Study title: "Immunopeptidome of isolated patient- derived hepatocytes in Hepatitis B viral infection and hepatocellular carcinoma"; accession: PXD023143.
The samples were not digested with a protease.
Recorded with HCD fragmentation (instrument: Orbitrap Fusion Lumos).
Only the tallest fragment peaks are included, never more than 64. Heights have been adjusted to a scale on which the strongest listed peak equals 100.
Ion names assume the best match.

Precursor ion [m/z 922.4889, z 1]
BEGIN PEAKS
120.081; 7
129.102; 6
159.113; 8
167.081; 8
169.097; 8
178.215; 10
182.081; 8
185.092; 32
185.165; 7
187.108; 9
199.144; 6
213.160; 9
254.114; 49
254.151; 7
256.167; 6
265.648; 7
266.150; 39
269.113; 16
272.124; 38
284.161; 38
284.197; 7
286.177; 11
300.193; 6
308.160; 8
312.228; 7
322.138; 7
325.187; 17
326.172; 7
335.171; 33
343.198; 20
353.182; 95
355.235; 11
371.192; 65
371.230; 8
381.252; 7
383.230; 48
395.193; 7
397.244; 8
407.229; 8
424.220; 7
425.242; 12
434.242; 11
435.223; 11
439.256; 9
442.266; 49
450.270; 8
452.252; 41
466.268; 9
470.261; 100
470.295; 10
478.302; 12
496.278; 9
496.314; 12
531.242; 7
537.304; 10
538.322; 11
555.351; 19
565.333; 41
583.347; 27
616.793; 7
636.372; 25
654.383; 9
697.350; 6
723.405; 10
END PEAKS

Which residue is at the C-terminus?
Y (tyrosine).

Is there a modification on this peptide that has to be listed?
No, there is none to report.

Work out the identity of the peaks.
y1+ +Y (182.081); y2+ +S (269.113); b2+ +SP (185.092); b3+ +S (272.124); b4+ +V (371.192); b5+ +V (470.261); b6+ +L (583.347); b7+ +A (654.383); y3-H2O+ (322.138); y4-H2O+ (435.223); b4-H2O+ (353.182); b5-H2O+ (452.252); b6-H2O+ (565.333); b7-H2O+ (636.372); b8-H2O+ (723.405); a4+ (343.198); a5+ (442.266); a6+ (555.351); SV-CO internal (159.113); SV-H2O internal (169.097); VL-CO internal (185.165); SV internal (187.108); VV internal (199.144); VL internal (213.160); PSV-H2O internal (266.150); PSV internal (284.161); VLA internal (284.197); SVV internal (286.177); VVL internal (312.228); VLAS internal (371.230); PSVV internal (383.230); PSVVL internal (496.314)

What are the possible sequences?
1) SPSVVLASY [0.99]

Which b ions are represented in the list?
b2, b3, b4, b5, b6 and b7.

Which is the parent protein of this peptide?
Dolichyl-diphosphooligosaccharide--protein glycosyltransferase subunit STT3B (STT3B, Q8TCJ2), residues 564 to 572.

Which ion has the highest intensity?
The signal at m/z 470.261 corresponds to b5+, namely the first 5 residues (SPSVV), charge 1+.